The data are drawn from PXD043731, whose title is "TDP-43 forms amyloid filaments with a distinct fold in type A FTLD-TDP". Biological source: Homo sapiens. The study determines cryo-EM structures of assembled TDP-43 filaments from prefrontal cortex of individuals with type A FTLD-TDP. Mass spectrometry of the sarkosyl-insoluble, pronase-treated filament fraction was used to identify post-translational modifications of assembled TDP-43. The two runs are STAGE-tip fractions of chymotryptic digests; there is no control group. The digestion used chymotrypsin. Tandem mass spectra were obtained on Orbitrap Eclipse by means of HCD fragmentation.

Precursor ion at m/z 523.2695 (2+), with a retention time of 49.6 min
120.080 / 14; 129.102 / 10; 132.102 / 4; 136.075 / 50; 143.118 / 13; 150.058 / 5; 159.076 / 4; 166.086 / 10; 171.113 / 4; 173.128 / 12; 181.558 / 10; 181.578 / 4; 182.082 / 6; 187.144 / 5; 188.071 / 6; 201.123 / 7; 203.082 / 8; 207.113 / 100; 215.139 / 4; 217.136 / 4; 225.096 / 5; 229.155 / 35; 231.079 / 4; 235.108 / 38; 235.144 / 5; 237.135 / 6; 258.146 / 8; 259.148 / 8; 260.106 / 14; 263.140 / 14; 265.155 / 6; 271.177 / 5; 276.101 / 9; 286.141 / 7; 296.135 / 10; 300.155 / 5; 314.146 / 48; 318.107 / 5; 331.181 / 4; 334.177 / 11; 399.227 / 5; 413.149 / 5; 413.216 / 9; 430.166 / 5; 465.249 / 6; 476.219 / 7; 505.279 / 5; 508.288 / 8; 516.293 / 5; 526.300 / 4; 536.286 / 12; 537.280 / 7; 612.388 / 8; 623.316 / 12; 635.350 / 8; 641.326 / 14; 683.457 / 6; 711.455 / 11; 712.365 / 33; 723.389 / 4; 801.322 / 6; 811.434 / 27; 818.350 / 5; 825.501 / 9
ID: AYVADLVHSA, probability 0.99
Formula: C47H72N12O15
Calculated mass: 1044.5240 Da
Precursor mass error: +0.4 ppm
Bonds covered: 6 of 9
Observed mass: 1044.524 Da
Peptide ends: one end was not made by the enzyme
Order not shown by the fragments: A1-Y2, H8-A10
Peak assignments:
120.080 / 14 (unknown); 129.102 / 10 (unknown); 132.102 / 4 (unknown); 136.075 / 50 (immonium Y); 143.118 / 13 (internal-VA-CO); 150.058 / 5 (unknown); 159.076 / 4 (y2-H2O); 166.086 / 10 (unknown); 171.113 / 4 (internal-VA); 173.128 / 12 (unknown); 181.558 / 10 (unknown); 181.578 / 4 (unknown); 182.082 / 6 (unknown); 187.144 / 5 (unknown); 188.071 / 6 (unknown); 201.123 / 7 (unknown); 203.082 / 8 (unknown); 207.113 / 100 (a2); 215.139 / 4 (unknown); 217.136 / 4 (unknown); 225.096 / 5 (unknown); 229.155 / 35 (unknown); 231.079 / 4 (unknown); 235.108 / 38 (b2); 235.144 / 5 (internal-YV-CO); 237.135 / 6 (internal-VH); 258.146 / 8 (unknown); 259.148 / 8 (unknown); 260.106 / 14 (unknown); 263.140 / 14 (internal-YV); 265.155 / 6 (unknown); 271.177 / 5 (unknown); 276.101 / 9 (unknown); 286.141 / 7 (internal-VAD); 296.135 / 10 (y3-H2O); 300.155 / 5 (internal-ADL); 314.146 / 48 (y3); 318.107 / 5 (unknown); 331.181 / 4 (unknown); 334.177 / 11 (b3); 399.227 / 5 (internal-VADL); 413.149 / 5 (unknown); 413.216 / 9 (y4); 430.166 / 5 (unknown); 465.249 / 6 (internal-DLVH); 476.219 / 7 (unknown); 505.279 / 5 (unknown); 508.288 / 8 (y5-H2O); 516.293 / 5 (unknown); 526.300 / 4 (y5); 536.286 / 12 (unknown); 537.280 / 7 (unknown); 612.388 / 8 (unknown); 623.316 / 12 (y6-H2O); 635.350 / 8 (unknown); 641.326 / 14 (y6); 683.457 / 6 (unknown); 711.455 / 11 (unknown); 712.365 / 33 (y7); 723.389 / 4 (unknown); 801.322 / 6 (unknown); 811.434 / 27 (y8); 818.350 / 5 (unknown); 825.501 / 9 (unknown)